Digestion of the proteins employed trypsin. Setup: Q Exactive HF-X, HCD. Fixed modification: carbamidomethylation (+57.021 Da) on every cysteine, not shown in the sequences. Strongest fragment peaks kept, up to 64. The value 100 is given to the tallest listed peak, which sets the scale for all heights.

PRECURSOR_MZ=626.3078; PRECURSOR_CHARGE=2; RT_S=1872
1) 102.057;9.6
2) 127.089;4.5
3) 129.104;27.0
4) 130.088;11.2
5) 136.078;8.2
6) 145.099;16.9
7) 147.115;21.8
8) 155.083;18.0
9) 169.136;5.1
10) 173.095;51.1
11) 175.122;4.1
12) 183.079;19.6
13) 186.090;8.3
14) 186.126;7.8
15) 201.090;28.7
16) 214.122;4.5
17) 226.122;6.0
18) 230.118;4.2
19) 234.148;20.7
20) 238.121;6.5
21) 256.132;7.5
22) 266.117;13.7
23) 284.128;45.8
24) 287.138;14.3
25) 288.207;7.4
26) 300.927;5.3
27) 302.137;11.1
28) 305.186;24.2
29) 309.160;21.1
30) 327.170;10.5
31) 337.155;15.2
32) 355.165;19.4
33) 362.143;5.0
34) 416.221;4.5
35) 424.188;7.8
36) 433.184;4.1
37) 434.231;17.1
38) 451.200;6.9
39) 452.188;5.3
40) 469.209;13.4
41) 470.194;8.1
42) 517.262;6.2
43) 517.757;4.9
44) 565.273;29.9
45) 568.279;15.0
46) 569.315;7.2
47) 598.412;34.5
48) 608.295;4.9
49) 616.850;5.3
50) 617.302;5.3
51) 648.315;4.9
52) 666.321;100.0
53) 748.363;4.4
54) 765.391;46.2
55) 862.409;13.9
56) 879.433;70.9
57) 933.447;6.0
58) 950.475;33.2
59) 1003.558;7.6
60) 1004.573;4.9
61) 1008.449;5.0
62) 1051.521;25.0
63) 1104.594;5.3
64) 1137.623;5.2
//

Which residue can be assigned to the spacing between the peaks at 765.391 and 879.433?
Taking the difference yields 114.042, in agreement with asparagine (N), residue mass 114.043.

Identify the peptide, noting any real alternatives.
EATANVTMEASK 0.99

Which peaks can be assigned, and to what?
a1 102.057; y1-H2O 129.104; y1-NH3 130.088; y1 147.115; a2 173.095; b2-H2O 183.079; internal-AN 186.090; internal-NV-CO 186.126; b2 201.090; internal-NV 214.122; y2 234.148; b3-H2O 284.128; internal-TAN 287.138; b3 302.137; y3 305.186; b4-H2O 355.165; internal-TME 362.143; y4-H2O 416.221; internal-TMEA 433.184; y4 434.231; b5-H2O 469.209; b5-NH3 470.194; y10-H2O++ 517.262; y10-NH3++ 517.757; y5 565.273; b6-H2O 568.279; precursor-H2O++ 617.302; y6-H2O 648.315; y6 666.321; y7-NH3 748.363; y7 765.391; y8-NH3 862.409; y8 879.433; y9-NH3 933.447; y9 950.475; y10 1051.521

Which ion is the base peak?
The peak at m/z 666.321 is assigned to y6, which represents the last 6 residues (TMEASK), charge 1+.

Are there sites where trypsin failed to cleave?
Count: 0.